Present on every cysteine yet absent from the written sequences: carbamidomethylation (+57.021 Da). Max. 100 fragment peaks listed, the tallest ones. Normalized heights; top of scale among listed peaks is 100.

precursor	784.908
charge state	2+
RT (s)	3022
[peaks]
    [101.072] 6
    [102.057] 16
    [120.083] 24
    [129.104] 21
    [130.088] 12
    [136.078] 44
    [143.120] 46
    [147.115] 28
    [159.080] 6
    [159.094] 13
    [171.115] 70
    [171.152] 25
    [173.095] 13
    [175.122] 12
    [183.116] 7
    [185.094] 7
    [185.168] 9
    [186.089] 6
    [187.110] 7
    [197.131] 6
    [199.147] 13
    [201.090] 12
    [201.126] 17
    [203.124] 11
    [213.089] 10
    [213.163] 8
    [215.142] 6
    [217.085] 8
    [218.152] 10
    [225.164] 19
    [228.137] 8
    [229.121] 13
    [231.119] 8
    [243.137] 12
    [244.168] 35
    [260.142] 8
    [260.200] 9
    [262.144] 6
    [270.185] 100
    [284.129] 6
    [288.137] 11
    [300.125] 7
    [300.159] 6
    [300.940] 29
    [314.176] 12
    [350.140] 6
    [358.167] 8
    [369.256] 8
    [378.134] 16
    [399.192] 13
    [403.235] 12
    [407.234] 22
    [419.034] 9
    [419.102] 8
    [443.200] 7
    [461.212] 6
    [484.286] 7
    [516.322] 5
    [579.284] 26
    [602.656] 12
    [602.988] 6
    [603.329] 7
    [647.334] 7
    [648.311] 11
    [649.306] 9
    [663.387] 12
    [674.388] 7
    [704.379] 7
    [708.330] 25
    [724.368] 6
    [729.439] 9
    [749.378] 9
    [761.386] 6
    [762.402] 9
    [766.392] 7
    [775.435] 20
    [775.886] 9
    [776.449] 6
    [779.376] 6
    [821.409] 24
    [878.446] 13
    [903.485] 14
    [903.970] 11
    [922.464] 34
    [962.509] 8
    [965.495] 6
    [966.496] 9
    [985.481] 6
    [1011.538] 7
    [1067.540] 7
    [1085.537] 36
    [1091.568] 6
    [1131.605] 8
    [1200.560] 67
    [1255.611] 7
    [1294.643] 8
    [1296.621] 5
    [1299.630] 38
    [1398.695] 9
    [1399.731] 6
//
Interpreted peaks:
* 102.057 = imm. E
* 129.104 = y1-H2O
* 130.088 = y1-NH3
* 136.078 = imm. Y
* 143.120 = a2
* 147.115 = y1
* 171.115 = b2
* 171.152 = int VV-CO
* 185.168 = int IV-CO
* 197.131 = int TI-H2O
* 199.147 = int VV
* 213.163 = int IV
* 215.142 = int TI
* 243.137 = int IE
* 244.168 = y2
* 270.185 = b3
* 300.159 = int IEG
* 314.176 = int VVD
* 369.256 = b4
* 407.234 = y3
* 484.286 = b5
* 579.284 = y5
* 708.330 = y6
* 821.409 = y7
* 922.464 = y8
* 1085.537 = y9
* 1200.560 = y10
* 1299.630 = y11
* 1398.695 = y12
Call: GIVVDYTIEGDYPK, probability 99%
Modifications: none | Intensity explained: 54% | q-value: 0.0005 | Cleavage: one end was not made by the enzyme | Residues whose order the peaks leave open: G1-I2, G10-D11

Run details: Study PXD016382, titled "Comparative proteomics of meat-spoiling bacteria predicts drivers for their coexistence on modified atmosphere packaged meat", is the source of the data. The sample: material: bacterial cells; medium: meat simulation medium; time: exponential growth phase. Digest: trypsin. Spectra were recorded on Q Exactive HF-X using HCD fragmentation.